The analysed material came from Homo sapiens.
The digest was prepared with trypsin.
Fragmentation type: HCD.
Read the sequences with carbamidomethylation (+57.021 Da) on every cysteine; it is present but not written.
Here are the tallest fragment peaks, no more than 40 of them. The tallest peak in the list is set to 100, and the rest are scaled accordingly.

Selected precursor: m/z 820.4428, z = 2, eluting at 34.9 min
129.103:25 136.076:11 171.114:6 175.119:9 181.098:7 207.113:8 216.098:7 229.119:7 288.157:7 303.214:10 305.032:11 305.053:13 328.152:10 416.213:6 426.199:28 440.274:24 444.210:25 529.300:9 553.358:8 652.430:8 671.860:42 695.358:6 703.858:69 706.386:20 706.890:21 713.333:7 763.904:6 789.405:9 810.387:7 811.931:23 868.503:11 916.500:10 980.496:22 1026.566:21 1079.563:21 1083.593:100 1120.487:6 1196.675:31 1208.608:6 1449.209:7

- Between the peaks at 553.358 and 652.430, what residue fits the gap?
  Delta = 99.072; match: valine (V) (residue mass 99.068).

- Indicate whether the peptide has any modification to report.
  Modifications to report: none.

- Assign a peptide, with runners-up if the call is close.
  - LDNTLGGTSEVIHRK [confident]

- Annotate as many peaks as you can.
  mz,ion
129.10,y1-H2O
171.11,internal LG
216.10,internal NT
229.12,b2
303.21,y2
416.21,a4
426.20,b4-H2O
440.27,y3
444.21,b4
553.36,y4
652.43,y5
706.39,y13++
706.89,y13++ M+1
763.90,y14++
811.93,precursor-NH3++
868.50,y7
1026.57,y9
1083.59,y10
1196.68,y11

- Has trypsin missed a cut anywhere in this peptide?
  The chain stayed uncut after R14, which makes 1.

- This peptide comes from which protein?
  Paired amphipathic helix protein Sin3a (SIN3A, Q96ST3), residues 653 to 667.